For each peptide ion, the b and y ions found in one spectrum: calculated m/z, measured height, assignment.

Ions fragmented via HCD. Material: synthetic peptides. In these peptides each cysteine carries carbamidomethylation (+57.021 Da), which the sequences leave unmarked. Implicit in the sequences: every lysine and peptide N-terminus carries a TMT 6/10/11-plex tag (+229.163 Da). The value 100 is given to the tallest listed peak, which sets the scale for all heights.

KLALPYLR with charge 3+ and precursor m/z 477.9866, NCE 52
175.119 (66) = y1
288.203 (8) = y2
294.218 (39) = b1(2+)
350.760 (55) = b2(2+)
386.278 (100) = b3(2+)
442.820 (13) = b4(2+)
451.266 (4) = y3
491.347 (2) = b5(2+)
548.319 (17) = y4
587.428 (12) = b1
661.403 (3) = y5
700.512 (6) = b2
732.440 (3) = y6
771.549 (5) = b3
845.524 (2) = y7

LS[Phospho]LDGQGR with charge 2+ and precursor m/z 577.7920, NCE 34
175.119 (17) = y1
232.140 (6) = y2
343.254 (20) = b1
360.199 (2) = y3
417.220 (100) = y4
510.253 (4) = b2
532.247 (8) = y5
645.331 (13) = y6
738.364 (7) = b4
923.444 (1) = b6

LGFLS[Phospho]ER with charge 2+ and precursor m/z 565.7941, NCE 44
175.119 (100) = y1
304.162 (15) = y2
343.254 (41) = b1
400.276 (40) = b2
547.344 (60) = b3
660.428 (7) = b4

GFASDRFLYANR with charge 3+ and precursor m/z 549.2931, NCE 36
175.119 (69) = y1
262.135 (3) = y4(2+)
287.192 (9) = b1
289.162 (6) = y2
360.199 (27) = y3
432.232 (45) = b6(2+)
434.260 (21) = b2
470.262 (100) = y7(2+)
505.297 (31) = b3
505.766 (13) = b7(2+)
523.262 (75) = y4
527.775 (5) = y8(2+)
562.309 (41) = b8(2+)
571.291 (4) = y9(2+)
592.329 (21) = b4
606.810 (8) = y10(2+)
636.346 (50) = y5
643.840 (50) = b9(2+)
679.359 (36) = b10(2+)
707.356 (66) = b5
736.380 (55) = b11(2+)
783.415 (59) = y6
939.516 (2) = y7
1123.610 (2) = b8
1286.673 (2) = b9

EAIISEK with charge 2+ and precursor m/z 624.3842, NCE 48
359.213 (92) = b1
376.276 (22) = y1
430.250 (100) = b2
505.318 (6) = y2
543.334 (36) = b3
592.350 (13) = y3
656.418 (8) = b4
705.434 (5) = y4
743.450 (2) = b5

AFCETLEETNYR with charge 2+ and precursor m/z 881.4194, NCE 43
175.119 (71) = y1
301.207 (100) = b1
338.182 (26) = y2
448.276 (44) = b2
452.225 (15) = y3
553.273 (38) = y4
608.306 (32) = b3
682.315 (22) = y5
737.349 (43) = b4
811.358 (9) = y6
838.397 (47) = b5
924.442 (7) = y7
951.481 (14) = b6
1025.490 (12) = y8
1080.523 (13) = b7
1154.532 (4) = y9
1209.566 (6) = b8
1314.563 (5) = y10
1461.631 (4) = y11
1587.720 (3) = b11

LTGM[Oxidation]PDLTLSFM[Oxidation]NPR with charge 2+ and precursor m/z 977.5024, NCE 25
343.254 (100) = b1
444.302 (50) = b2
648.359 (100) = b4
860.439 (100) = b6
1094.566 (100) = y9
1306.646 (100) = y11